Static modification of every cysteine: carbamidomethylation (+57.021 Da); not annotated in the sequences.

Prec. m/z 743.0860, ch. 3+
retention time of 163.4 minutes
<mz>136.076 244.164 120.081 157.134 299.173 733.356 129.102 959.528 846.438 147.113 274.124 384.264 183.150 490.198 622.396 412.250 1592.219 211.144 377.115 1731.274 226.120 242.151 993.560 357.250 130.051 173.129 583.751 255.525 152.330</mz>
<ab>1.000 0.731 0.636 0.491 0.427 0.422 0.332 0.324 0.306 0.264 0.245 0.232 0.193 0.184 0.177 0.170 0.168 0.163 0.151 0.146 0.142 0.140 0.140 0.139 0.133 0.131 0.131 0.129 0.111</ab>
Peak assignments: 129.10 y(1)-H2O; 136.08 imm. Y; 147.11 y(1); 157.13 a(2); 183.15 IP-CO internal; 211.14 IP internal; 242.15 b(3); 244.16 y(2); 274.12 LC internal; 299.17 b(4); 357.25 y(3); 377.12 CSE internal; 384.26 a(5); 412.25 b(5); 490.20 LCSE internal; 622.40 b(7); 733.36 y(6); 846.44 y(7); 959.53 y(8); 993.56 y(18)^2+
Peptide call: AIGGIPLLAGEYIILCSEIPK
Confidence: confident, 99%
Theoretical neutral mass: 2226.2334 Da; From protein: Napsin-A (NAPSA, O96009); Protein's organism: Homo sapiens; Measured neutral mass: 2226.236 Da; Cleavage: one end was not made by the enzyme; Residues whose order the peaks leave open: A1-G3, P6-L7, L8-I13, C16-E18

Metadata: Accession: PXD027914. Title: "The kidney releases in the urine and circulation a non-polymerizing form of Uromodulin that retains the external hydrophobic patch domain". Sample source (organism): Homo sapiens. Recorded for this sample: material: urine; method: Orbitrap Exploris 480, FAIMS 3 compensation voltages, 180 min gradient. Proteins were cut into peptides with trypsin. Fragmentation = HCD.